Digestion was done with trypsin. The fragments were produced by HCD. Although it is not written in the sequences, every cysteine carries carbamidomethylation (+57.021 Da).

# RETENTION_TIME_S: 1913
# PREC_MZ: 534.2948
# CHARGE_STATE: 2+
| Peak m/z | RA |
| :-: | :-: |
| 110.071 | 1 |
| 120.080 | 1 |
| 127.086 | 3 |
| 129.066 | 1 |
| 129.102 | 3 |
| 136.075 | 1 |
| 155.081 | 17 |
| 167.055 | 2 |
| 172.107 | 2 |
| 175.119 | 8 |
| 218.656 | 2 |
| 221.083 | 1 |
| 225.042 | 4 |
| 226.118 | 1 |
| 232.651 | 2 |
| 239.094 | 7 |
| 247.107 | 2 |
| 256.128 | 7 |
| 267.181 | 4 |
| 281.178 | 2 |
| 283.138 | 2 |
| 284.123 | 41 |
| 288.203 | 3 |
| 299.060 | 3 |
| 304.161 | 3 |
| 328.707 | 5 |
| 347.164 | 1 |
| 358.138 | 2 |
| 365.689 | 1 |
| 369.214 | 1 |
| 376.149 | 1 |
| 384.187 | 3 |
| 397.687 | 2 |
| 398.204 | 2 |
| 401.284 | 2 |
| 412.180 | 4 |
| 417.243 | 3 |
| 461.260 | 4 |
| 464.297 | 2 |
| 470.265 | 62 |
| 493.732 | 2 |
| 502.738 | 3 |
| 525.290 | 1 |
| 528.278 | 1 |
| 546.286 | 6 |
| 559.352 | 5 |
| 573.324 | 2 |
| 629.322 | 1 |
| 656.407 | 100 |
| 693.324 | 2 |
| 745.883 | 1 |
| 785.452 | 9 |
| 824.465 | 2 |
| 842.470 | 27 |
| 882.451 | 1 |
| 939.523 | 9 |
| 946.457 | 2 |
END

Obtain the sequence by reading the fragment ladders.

A precursor at m/z 534.2948 with charge 2+ means a neutral mass of 1066.575 Da.

y series, read from the C-terminus, beginning at water plus a proton (19.018):
y1 175.119: +156.101 = R
y2 288.203: +113.084 = L/I
y3 401.284: +113.081 = L/I
y5 559.352: +158.068 = a gap that could be A + S, or G + T
y6 656.407: +97.055 = P
y7 785.452: +129.045 = tentatively E
y8 842.470: +57.018 = G
y9 939.523: +97.053 = P
From: last y ion; to: whole peptide (MH+); difference: 128.06 = a gap that could be Q, or A + G

The b ladder begins at 1.007 (a proton) and is read from the N-terminus:
b? 129.066: +128.059 = a gap that could be Q, or A + G
b? 226.118: +97.052 = P
b? 283.138: +57.020 = G
b? 412.180: +129.042 = tentatively E

So far the sequence reads [128.059 Da]PG[129.042 Da]P[158.068 Da]LLR, with masses in place of the unread parts. Leu and Ile weigh the same, so both are written L.

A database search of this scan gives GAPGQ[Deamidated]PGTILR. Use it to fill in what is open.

The gap of 128.059 is GA, calculated 128.059.
The gap of 129.042 is Q[Deamidated], calculated 129.043.
The gap of 158.068 is GT, calculated 158.069.
Whole peptide: calculated 1066.577 Da, measured 1066.575.

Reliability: secure
Peak annotations:
175.119	y1
288.203	y2
401.284	y3
559.352	y5
656.407	y6
328.707	y6++
785.452	y7
842.470	y8
939.523	y9
470.265	y9++
129.066	b2
226.118	b3
283.138	b4
412.180	b5
824.465	y8-H2O
461.260	y9-H2O++
384.187	a5
525.290	precursor-H2O++
127.086	internal PG-CO
155.081	internal PG
256.128	internal PGT
284.123	internal PGQ[Deamidated]
369.214	internal PGTI